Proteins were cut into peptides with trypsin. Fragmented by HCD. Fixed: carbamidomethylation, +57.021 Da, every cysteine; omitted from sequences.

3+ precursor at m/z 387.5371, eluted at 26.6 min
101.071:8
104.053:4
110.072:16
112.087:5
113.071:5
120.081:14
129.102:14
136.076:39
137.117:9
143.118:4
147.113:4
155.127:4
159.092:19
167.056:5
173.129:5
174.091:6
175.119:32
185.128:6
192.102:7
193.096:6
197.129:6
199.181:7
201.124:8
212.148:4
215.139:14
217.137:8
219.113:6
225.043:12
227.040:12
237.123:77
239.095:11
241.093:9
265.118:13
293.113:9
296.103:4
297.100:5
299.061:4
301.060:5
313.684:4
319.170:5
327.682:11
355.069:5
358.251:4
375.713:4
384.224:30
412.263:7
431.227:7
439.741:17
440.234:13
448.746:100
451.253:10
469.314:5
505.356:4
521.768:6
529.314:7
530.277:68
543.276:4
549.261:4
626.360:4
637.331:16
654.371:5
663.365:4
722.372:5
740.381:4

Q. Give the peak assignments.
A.
175.119	y1
327.682	y4++
384.224	y5++
448.746	y6++
530.277	y7++
265.118	b2
451.253	y3-NH3
637.331	y4-NH3
319.170	y4-NH3++
375.713	y5-NH3++
439.741	y6-H2O++
440.234	y6-NH3++
521.768	y7-NH3++
237.123	a2
293.113	internal YE
110.072	immonium H
112.087	immonium R-NH3
136.076	immonium Y
159.092	immonium W

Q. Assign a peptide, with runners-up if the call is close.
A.
  TYEIWHRR | 0.99

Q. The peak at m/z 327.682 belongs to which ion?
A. m/z 327.682 is y4++: the last 4 residues (WHRR), charge 2+.

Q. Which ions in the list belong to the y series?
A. y1, y4, y5, y6 and y7.

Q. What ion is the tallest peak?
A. m/z 448.746 is y6++: the last 6 residues (EIWHRR), charge 2+.